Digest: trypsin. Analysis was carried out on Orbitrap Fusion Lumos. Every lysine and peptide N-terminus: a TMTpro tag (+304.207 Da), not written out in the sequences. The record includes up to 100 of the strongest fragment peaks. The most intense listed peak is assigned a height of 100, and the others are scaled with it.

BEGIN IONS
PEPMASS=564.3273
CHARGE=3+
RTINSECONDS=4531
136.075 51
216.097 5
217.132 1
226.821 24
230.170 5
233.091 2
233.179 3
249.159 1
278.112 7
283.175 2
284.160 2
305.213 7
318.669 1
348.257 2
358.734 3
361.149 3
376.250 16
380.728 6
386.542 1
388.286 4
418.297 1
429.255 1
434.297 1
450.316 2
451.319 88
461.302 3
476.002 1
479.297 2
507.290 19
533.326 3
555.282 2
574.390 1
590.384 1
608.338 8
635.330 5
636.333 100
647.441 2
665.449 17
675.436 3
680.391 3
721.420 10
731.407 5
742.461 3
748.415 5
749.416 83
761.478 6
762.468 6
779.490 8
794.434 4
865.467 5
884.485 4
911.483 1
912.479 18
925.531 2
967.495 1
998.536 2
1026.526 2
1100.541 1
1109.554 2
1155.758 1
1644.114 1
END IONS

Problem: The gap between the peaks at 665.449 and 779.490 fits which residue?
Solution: Observed difference: 114.041. Matching residue: asparagine (N). Residue mass: 114.043.

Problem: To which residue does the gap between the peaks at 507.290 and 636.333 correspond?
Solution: The gap comes to 129.043. The residue that fits is glutamate (E), residue mass 129.043.

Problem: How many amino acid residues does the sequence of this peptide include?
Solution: 9 residues.

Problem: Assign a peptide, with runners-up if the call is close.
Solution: AMELYNTLK (99%)

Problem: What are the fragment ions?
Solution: b3 636.333, y1 451.319, b4 749.416, imm Y 136.075, b2 507.290, b5 912.479, y3 665.449, b1 376.250, a4 721.420, a3 608.338, y4 779.490, whole tag 305.213, internal-YN 278.112, y4-NH3 762.468, y4-H2O 761.478, internal-NT 216.097, b4-H2O 731.407, a5 884.485, b6 1026.526, a2 479.297, y3-H2O 647.441, b7-H2O 1109.554, y5-NH3 925.531, a1 348.257, y1-NH3 434.297

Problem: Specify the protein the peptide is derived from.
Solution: General secretion pathway protein C (gspC, Q6MMM7), residues 273 to 281.

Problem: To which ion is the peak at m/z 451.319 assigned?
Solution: What appears at m/z 451.319 is y1, namely the last residue (K), charge 1+.